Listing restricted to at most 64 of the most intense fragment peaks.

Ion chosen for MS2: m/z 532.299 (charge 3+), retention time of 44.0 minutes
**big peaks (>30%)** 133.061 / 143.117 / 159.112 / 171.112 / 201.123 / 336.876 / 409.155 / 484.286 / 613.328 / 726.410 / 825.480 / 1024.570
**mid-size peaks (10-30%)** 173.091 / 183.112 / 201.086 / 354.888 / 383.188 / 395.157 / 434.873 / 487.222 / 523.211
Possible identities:
1. VAEVTAAQVIESHLK (highly likely, 90%)
Elemental formula: C70H119N19O23 | Theoretical neutral mass: 1593.8726 Da | Share of listed intensity explained: 34% | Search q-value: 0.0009 | Residues whose order the peaks leave open: V1-A2, E3-A6, A7-Q8, S12-K15
Assigned peaks:
ion	m/z
y4	484.286
y5	613.328
y6	726.410
y7	825.480
y9	1024.570
b2	171.112
a2	143.117

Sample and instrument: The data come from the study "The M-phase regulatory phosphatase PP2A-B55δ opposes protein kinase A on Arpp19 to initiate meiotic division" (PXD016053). The sample material stems from Xenopus laevis. The proteins underwent trypsin digestion. Spectra from Q Exactive Plus.